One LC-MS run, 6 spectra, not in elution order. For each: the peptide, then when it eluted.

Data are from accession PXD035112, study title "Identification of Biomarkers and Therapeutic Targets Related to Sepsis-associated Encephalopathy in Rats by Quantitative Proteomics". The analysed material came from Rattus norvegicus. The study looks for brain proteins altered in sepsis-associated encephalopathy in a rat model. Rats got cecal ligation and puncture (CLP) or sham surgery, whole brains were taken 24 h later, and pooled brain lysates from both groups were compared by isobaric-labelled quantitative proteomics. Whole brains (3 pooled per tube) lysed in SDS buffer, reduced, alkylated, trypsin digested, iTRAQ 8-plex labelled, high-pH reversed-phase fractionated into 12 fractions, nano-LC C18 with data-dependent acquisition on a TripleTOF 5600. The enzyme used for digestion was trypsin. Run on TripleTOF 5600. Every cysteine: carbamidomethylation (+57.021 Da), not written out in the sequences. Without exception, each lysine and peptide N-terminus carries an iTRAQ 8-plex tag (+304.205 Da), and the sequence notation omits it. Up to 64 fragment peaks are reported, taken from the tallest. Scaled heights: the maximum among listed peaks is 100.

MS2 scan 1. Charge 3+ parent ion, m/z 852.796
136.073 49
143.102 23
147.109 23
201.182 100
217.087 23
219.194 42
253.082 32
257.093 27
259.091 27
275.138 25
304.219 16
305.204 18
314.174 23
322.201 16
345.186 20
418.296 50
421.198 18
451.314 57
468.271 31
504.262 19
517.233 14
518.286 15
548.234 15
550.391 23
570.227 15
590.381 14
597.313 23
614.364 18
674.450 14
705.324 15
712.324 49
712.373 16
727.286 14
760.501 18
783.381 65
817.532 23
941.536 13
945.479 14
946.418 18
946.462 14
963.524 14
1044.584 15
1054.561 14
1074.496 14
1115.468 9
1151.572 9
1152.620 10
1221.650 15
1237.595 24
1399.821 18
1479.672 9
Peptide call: YEDAYQYQNIFGPLVK
Estimated probability: 99%
Fragment assignments: 451.314 y1, 550.391 y2, 817.532 y5, 468.271 b1, 597.313 b2, 783.381 b4, 946.462 b5, 1074.496 b6, 1479.672 b9, 136.073 imm(Y)
Retention time: 53.9 min

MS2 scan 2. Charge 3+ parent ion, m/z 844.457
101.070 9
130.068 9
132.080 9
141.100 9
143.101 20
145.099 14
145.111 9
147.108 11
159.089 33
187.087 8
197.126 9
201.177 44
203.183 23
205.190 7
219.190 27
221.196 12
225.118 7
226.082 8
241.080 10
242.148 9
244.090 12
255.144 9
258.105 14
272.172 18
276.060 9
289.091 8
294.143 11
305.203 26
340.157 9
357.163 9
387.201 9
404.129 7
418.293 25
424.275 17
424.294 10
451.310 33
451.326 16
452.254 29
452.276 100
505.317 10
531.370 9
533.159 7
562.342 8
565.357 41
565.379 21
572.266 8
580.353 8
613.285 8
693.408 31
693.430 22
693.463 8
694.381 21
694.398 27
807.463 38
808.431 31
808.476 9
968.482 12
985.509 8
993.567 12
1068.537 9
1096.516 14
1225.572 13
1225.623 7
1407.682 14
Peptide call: FLQDCQELSLWINEK
Estimated probability: 99%
Fragment assignments: 451.326 y1, 580.353 y2, 694.398 y3, 993.567 y5, 452.276 b1, 565.357 b2, 693.430 b3, 808.431 b4, 968.482 b5, 1096.516 b6, 1225.572 b7, 562.342 y2-18, 1407.682 b9-18, 424.294 a1, 1068.537 a6, 387.201 int(SLW), 533.159 int(DCQE), 101.070 imm(Q), 159.089 imm(W)
Retention time: 63.5 min

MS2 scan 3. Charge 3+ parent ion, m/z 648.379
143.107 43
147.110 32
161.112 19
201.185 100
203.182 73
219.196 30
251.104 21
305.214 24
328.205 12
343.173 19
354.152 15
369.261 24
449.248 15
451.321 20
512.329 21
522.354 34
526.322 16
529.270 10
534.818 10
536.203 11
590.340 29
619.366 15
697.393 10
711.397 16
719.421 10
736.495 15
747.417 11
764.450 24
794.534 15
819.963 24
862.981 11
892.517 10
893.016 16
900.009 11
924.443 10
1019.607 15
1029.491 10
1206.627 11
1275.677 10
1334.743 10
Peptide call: KGEGAQNQAK
Estimated probability: 99%
Fragment assignments: 451.321 y1, 522.354 y2, 764.450 y4, 892.517 y5, 1206.627 y9, 369.261 b1^2, 794.534 b2, 526.322 b5^2, 590.340 b6^2, 711.397 b8^2, 747.417 y4-17, 305.214 intact tag
Retention time: 5.8 min

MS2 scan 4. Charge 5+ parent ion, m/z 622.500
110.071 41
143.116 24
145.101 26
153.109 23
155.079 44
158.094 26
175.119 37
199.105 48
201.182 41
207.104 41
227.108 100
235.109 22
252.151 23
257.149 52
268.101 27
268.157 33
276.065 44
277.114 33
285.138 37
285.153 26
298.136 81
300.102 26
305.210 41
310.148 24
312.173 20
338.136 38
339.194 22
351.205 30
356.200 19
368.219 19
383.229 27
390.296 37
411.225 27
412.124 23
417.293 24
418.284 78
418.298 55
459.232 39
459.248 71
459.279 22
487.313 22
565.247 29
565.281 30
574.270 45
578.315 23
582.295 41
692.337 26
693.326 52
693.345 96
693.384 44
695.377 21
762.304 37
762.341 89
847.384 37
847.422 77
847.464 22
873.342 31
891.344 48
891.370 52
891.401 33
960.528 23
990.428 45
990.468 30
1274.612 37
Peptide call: ICDPGLTSFEPEALGNLVEGMDFHR
Estimated probability: 99%
Fragment assignments: 175.119 y1, 312.173 y2, 459.248 y3, 574.270 y4, 762.341 y6, 891.370 y7, 990.428 y8, 1274.612 y11, 418.298 b1, 693.345 b3, 847.422 b5, 960.528 b6, 158.094 y1-17, 390.296 a1, 285.153 int(LGN), 298.136 int(PEA), 411.225 int(PEAL), 110.071 imm(H), 305.210 intact tag
Retention time: 65.8 min

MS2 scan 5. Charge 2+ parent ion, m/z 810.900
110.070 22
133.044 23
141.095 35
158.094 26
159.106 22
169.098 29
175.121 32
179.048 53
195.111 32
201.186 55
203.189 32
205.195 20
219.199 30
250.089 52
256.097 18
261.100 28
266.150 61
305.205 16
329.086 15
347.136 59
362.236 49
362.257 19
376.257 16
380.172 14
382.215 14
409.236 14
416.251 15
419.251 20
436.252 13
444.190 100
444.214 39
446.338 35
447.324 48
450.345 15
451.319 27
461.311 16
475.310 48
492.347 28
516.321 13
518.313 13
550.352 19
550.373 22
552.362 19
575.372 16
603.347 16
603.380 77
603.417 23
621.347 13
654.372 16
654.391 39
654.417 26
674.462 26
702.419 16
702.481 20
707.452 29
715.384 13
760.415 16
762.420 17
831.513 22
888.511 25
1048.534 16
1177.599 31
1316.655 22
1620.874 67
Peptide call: GLQVEGCEPPAC
Estimated probability: 99%
Fragment assignments: 179.048 y1, 250.089 y2, 347.136 y3, 444.190 y4, 362.236 b1, 475.310 b2, 603.380 b3, 888.511 b6, 1048.534 b7, 1177.599 b8, 447.324 a2, 575.372 a3, 266.150 int(PPA), 133.044 imm(C(cam))
Retention time: 15.2 min

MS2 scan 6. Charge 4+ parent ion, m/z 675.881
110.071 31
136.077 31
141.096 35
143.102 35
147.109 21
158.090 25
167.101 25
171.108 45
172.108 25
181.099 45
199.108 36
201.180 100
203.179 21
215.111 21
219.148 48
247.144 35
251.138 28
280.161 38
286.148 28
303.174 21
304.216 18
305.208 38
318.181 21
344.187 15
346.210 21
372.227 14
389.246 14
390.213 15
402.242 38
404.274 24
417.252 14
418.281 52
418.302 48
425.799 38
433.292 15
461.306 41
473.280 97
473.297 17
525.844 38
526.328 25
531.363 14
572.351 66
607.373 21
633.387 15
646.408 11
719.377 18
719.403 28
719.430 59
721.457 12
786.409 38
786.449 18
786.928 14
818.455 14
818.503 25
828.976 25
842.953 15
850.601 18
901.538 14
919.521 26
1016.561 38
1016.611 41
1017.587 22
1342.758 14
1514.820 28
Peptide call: IKAEYEGDGIPTVFVAVAGR
Estimated probability: 99%
Fragment assignments: 303.174 y3, 402.242 y4, 473.280 y5, 572.351 y6, 719.430 y7, 818.503 y8, 919.521 y9, 418.302 b1, 850.601 b2, 425.799 b2^2, 525.844 b4^2, 607.373 b5^2, 1342.758 b6, 1514.820 b8, 158.090 y1-17, 215.111 y2-17, 286.148 y3-17, 901.538 y9-18, 318.181 int(FVA), 346.210 int(VFV), 633.387 int(KAE), 136.077 imm(Y)
Retention time: 45.1 min